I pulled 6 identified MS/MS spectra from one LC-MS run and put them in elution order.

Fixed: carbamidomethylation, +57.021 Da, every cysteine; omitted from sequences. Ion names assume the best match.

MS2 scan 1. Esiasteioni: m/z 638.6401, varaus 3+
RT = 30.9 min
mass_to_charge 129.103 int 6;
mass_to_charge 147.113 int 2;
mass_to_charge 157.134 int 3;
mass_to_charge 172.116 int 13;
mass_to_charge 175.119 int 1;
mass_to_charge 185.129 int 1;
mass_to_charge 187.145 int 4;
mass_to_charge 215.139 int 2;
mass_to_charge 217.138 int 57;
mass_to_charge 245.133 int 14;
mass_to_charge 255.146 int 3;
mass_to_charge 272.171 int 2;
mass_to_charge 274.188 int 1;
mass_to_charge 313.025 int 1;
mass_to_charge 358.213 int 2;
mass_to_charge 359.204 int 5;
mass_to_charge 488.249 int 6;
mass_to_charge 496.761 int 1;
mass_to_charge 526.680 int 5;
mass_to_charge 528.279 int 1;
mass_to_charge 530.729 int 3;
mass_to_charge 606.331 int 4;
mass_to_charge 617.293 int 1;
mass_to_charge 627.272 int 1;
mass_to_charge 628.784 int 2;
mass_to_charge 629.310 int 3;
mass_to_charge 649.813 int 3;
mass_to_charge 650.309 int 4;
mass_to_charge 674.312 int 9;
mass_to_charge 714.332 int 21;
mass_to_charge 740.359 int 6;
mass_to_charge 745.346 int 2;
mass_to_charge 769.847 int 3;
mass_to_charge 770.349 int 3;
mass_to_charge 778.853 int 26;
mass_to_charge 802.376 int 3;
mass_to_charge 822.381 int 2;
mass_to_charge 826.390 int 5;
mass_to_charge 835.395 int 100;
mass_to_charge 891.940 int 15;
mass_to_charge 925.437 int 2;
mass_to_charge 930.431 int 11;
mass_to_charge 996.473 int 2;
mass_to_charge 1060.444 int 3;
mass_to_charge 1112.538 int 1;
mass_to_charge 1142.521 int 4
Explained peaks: {"175.119": "y1 +R", "272.171": "y2 +P", "359.204": "y3 +S", "488.249": "y4 +E", "617.293": "y5 +E", "674.312": "y6 +G", "745.346": "y7 +A", "802.376": "y8 +G", "930.431": "y10 +GA", "1142.521": "y12 +PD", "649.813": "y13++ +R", "714.332": "y14++ +E", "778.853": "y15++ +E", "835.395": "y16++ +L", "891.940": "y17++ +I", "245.133": "b2 +MI", "358.213": "b3 +L", "1112.538": "b10", "255.146": "y2-NH3", "770.349": "y15-NH3++", "826.390": "y16-H2O++", "769.847": "b15-NH3++", "217.138": "a2", "528.279": "internal-LEER", "650.309": "y13++ isotope"}
Top candidate: MILEERPDGAGAGEESPR
Confidence: almost certain, 99%
Elemental formula: C78H128N24O30S | Order not fixed by the main ion series: P7-D8, G9-A10

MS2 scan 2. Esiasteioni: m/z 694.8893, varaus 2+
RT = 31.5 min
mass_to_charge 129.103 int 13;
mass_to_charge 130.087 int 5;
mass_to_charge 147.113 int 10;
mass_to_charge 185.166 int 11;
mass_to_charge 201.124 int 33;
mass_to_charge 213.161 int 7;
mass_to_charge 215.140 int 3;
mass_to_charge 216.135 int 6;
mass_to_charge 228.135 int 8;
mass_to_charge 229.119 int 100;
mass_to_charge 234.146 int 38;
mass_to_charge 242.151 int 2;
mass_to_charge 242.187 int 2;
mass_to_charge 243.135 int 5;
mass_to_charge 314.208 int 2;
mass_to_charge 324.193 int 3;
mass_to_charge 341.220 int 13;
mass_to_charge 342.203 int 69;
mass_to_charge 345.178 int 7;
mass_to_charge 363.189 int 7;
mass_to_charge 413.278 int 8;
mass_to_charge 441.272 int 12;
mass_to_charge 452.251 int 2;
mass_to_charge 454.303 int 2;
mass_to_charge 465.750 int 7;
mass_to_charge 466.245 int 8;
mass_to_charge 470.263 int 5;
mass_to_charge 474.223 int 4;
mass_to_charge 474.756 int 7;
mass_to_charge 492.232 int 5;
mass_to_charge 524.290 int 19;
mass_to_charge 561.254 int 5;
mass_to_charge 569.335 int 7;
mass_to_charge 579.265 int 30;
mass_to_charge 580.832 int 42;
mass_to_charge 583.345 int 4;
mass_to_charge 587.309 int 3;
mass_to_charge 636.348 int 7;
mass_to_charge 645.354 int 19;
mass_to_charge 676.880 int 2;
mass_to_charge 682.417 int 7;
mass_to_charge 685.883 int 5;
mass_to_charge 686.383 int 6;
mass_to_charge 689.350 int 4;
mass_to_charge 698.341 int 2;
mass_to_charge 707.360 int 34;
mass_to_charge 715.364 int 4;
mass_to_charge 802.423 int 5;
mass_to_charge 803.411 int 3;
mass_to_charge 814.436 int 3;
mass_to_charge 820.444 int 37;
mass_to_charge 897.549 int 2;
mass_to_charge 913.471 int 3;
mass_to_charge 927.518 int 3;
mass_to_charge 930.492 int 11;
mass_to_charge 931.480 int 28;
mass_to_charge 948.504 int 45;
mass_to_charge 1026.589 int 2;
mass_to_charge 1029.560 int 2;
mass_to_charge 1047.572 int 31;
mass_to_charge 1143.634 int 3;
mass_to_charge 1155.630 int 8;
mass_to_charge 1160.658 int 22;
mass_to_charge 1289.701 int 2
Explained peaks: {"147.113": "y1 +K", "234.146": "y2 +S", "363.189": "y3 +E", "492.232": "y4 +E", "579.265": "y5 +S", "707.360": "y6 +K", "820.444": "y7 +L", "948.504": "y8 +Q", "474.756": "y8++", "1047.572": "y9 +V", "524.290": "y9++", "1160.658": "y10 +L", "580.832": "y10++", "1289.701": "y11 +E", "645.354": "y11++", "229.119": "b2 +VE", "342.203": "b3 +L", "441.272": "b4 +V", "569.335": "b5 +Q", "682.417": "b6 +L", "897.549": "b8 +KS", "1026.589": "b9 +E", "1155.630": "b10 +E", "129.103": "y1-H2O", "130.087": "y1-NH3", "216.135": "y2-H2O", "345.178": "y3-H2O", "474.223": "y4-H2O", "561.254": "y5-H2O", "689.350": "y6-H2O", "803.411": "y7-NH3", "930.492": "y8-H2O", "931.480": "y8-NH3", "465.750": "y8-H2O++", "466.245": "y8-NH3++", "1029.560": "y9-H2O", "1143.634": "y10-NH3", "636.348": "y11-H2O++", "324.193": "b3-H2O", "201.124": "a2", "314.208": "a3", "413.278": "a4", "685.883": "precursor-H2O++", "185.166": "internal-LV-CO", "213.161": "internal-LV", "215.140": "internal-EL-CO", "228.135": "internal-VQ", "242.151": "internal-QL", "242.187": "internal-LK", "243.135": "internal-EL", "341.220": "internal-LVQ", "454.303": "internal-LVQL", "470.263": "internal-ELVQ", "686.383": "precursor-H2O++ isotope"}
Top candidate: VELVQLKSEESK
Confidence: almost certain, 99%
Elemental formula: C60H105N15O22 | Order not fixed by the main ion series: none

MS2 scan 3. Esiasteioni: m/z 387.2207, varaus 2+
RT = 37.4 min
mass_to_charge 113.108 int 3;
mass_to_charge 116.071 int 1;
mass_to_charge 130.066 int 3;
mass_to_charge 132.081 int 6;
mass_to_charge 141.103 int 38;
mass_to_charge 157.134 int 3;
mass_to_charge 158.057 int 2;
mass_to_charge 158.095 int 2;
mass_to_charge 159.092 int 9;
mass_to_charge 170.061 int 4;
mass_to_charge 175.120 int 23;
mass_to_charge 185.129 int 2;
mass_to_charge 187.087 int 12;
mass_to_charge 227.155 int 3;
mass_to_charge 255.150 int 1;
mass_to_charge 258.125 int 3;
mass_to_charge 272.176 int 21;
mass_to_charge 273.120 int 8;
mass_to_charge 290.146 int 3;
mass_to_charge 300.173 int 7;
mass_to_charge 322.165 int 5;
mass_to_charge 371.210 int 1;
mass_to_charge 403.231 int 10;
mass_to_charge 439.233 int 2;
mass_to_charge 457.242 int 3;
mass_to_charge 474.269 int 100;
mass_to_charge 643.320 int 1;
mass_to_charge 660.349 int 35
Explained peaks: {"175.120": "y1 +R", "290.146": "y2 +D", "403.231": "y3 +I", "474.269": "y4 +A", "660.349": "y5 +W", "300.173": "b2 +LW", "371.210": "b3 +A", "158.095": "y1-NH3", "273.120": "y2-NH3", "457.242": "y4-NH3", "643.320": "y5-NH3", "322.165": "y5-NH3++", "272.176": "a2", "157.134": "internal-AI-CO", "185.129": "internal-AI", "258.125": "internal-WA", "159.092": "Imm-W"}
Top candidate: LWAIDR
Confidence: almost certain, 99%
Elemental formula: C36H56N10O9 | Order not fixed by the main ion series: none

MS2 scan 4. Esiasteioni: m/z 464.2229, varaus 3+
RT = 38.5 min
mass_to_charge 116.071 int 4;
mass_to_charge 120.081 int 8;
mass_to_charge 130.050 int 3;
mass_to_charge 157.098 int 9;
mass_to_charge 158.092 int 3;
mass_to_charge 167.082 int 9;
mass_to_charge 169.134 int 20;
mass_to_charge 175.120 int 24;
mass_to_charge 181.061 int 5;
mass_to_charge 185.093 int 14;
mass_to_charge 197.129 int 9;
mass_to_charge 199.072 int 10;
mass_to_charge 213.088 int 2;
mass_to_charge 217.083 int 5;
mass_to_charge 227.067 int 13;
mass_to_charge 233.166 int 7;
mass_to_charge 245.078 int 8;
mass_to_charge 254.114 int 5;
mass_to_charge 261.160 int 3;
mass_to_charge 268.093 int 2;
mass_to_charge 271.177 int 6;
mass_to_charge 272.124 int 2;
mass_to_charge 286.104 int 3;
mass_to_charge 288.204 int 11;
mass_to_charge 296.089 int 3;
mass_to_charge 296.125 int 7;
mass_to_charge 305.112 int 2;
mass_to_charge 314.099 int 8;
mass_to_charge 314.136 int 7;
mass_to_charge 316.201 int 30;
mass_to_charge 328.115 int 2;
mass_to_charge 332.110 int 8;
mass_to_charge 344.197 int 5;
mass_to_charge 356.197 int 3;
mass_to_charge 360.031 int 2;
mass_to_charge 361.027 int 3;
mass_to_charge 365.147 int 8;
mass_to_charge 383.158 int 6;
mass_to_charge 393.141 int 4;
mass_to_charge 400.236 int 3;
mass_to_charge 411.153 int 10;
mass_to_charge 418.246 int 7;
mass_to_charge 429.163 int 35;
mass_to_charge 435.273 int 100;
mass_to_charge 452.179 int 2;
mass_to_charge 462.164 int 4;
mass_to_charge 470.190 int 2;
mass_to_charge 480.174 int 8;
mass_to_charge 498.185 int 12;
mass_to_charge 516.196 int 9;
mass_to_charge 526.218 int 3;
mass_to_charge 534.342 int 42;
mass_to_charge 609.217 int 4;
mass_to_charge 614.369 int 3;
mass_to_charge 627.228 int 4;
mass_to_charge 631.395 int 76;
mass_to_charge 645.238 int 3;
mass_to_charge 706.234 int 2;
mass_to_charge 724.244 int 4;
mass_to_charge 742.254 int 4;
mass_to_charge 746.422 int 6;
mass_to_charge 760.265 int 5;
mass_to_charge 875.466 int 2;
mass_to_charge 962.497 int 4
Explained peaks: {"175.120": "y1 +R", "288.204": "y2 +L", "435.273": "y3 +F", "534.342": "y4 +V", "631.395": "y5 +P", "316.201": "y5++", "746.422": "y6 +D", "875.466": "y7 +E", "962.497": "y8 +S", "245.078": "b2 +ED", "332.110": "b3 +S", "429.163": "b4 +P", "516.196": "b5 +S", "645.238": "b6 +E", "760.265": "b7 +D", "158.092": "y1-NH3", "271.177": "y2-NH3", "418.246": "y3-NH3", "614.369": "y5-NH3", "227.067": "b2-H2O", "314.099": "b3-H2O", "411.153": "b4-H2O", "498.185": "b5-H2O", "627.228": "b6-H2O", "742.254": "b7-H2O", "217.083": "a2", "157.098": "internal-SP-CO", "167.082": "internal-SP-H2O", "169.134": "internal-PV-CO", "185.093": "internal-SP", "197.129": "internal-PV", "213.088": "internal-DP", "233.166": "internal-FL-CO", "254.114": "internal-SPS-H2O", "261.160": "internal-FL", "272.124": "internal-SPS", "296.125": "internal-PSE-H2O", "314.136": "internal-PSE", "344.197": "internal-PVF", "526.218": "internal-PSEDP", "120.081": "Imm-F"}
Top candidate: EDSPSEDPVFLR
Confidence: almost certain, 99%
Elemental formula: C60H91N15O23 | Order not fixed by the main ion series: E1-D2

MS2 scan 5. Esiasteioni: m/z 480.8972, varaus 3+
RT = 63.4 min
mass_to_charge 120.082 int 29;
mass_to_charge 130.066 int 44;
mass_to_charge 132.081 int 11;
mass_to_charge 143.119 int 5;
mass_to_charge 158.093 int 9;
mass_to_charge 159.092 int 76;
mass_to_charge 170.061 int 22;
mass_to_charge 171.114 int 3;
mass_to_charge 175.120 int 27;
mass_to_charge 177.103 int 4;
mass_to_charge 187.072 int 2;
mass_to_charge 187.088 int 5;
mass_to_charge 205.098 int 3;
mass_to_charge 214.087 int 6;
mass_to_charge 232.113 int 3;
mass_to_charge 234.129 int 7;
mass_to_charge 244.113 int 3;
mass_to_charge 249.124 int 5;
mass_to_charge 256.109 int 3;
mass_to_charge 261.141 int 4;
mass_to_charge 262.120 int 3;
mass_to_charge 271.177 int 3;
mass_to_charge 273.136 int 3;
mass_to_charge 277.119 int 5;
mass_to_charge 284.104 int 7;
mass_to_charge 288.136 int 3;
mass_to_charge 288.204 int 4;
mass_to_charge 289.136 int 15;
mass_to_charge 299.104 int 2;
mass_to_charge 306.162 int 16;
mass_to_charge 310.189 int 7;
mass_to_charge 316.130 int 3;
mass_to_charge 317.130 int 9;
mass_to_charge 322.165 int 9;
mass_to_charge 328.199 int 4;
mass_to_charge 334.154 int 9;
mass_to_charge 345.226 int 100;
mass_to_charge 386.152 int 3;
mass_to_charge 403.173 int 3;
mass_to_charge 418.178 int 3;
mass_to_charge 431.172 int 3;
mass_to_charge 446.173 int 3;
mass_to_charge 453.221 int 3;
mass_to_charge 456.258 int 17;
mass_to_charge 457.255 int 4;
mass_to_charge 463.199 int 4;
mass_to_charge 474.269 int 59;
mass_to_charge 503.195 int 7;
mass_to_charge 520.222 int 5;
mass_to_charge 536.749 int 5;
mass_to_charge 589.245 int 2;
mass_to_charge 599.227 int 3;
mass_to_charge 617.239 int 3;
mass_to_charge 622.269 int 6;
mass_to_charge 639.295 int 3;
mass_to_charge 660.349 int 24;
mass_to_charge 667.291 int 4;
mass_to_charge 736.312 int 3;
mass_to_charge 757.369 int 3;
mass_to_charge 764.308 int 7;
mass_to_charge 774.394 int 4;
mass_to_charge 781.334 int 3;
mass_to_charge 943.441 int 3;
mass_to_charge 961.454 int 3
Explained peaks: {"175.120": "y1 +R", "288.204": "y2 +L", "345.226": "y3 +G", "474.269": "y4 +E", "660.349": "y5 +W", "774.394": "y6 +N", "334.154": "b2 +WF", "463.199": "b3 +E", "520.222": "b4 +G", "667.291": "b5 +F", "781.334": "b6 +N", "158.093": "y1-NH3", "271.177": "y2-NH3", "328.199": "y3-NH3", "456.258": "y4-H2O", "322.165": "y5-NH3++", "757.369": "y6-NH3", "961.454": "y8-NH3", "764.308": "b6-NH3", "306.162": "a2", "639.295": "a5", "143.119": "internal-GL-CO", "171.114": "internal-GL", "177.103": "internal-GF-CO", "187.072": "internal-EG", "205.098": "internal-GF", "249.124": "internal-FE-CO", "262.120": "internal-FN", "277.119": "internal-FE", "288.136": "internal-WE-CO", "316.130": "internal-WE", "120.082": "Imm-F", "159.092": "Imm-W"}
Top candidate: WFEGFNWEGLR
Confidence: almost certain, 99%
Elemental formula: C70H89N17O17 | Order not fixed by the main ion series: W1-F2

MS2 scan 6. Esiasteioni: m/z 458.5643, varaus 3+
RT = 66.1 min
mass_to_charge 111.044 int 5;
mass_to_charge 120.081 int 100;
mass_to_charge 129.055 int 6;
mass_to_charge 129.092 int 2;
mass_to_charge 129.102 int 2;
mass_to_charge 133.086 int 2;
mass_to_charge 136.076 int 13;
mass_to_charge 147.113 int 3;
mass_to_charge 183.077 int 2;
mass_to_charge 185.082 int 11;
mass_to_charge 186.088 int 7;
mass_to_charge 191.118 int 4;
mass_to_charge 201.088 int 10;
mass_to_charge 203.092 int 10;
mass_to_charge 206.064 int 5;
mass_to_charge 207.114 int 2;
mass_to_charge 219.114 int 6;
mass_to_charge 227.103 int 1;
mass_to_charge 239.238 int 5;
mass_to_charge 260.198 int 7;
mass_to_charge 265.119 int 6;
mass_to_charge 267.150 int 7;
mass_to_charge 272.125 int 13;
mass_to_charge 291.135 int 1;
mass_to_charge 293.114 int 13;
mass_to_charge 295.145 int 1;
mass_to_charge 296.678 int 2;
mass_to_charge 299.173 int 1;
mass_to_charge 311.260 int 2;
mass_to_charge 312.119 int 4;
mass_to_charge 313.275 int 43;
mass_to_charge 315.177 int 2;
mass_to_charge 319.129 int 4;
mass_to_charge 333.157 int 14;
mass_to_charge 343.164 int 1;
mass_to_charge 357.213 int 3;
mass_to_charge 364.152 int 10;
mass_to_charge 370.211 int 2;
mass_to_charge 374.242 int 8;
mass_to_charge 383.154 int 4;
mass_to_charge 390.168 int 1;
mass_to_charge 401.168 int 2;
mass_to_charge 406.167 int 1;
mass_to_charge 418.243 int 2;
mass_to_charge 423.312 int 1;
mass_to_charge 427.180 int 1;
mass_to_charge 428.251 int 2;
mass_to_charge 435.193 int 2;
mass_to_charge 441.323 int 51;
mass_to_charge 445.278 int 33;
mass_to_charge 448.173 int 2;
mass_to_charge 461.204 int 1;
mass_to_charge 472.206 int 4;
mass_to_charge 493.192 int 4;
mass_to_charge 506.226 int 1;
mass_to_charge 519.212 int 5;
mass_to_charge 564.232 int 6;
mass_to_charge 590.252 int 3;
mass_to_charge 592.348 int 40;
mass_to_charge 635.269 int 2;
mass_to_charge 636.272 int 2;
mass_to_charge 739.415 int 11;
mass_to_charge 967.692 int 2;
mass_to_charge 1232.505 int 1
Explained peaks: {"147.113": "y1 +K", "260.198": "y2 +L", "374.242": "y3 +N", "445.278": "y4 +A", "592.348": "y5 +F", "296.678": "y5++", "739.415": "y6 +F", "370.211": "y6++", "293.114": "b2 +YE", "364.152": "b3 +A", "493.192": "b4 +E", "564.232": "b5 +A", "635.269": "b6 +A", "129.102": "y1-H2O", "357.213": "y3-NH3", "428.251": "y4-NH3", "265.119": "a2", "183.077": "internal-EA-H2O", "186.088": "internal-AN", "191.118": "internal-AF-CO", "201.088": "internal-EA", "219.114": "internal-AF", "267.150": "internal-FF-CO", "272.125": "internal-AEA", "295.145": "internal-FF", "299.173": "internal-ANL", "333.157": "internal-FAN", "343.164": "internal-AEAA", "401.168": "internal-EAEA", "120.081": "Imm-F", "136.076": "Imm-Y"}
Top candidate: YEAEAAFFANLK
Confidence: almost certain, 99%
Elemental formula: C65H92N14O19 | Order not fixed by the main ion series: Y1-E2

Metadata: This sample is of Homo sapiens origin. Enzymatic digestion was performed using trypsin. Note that fragmentation was by HCD.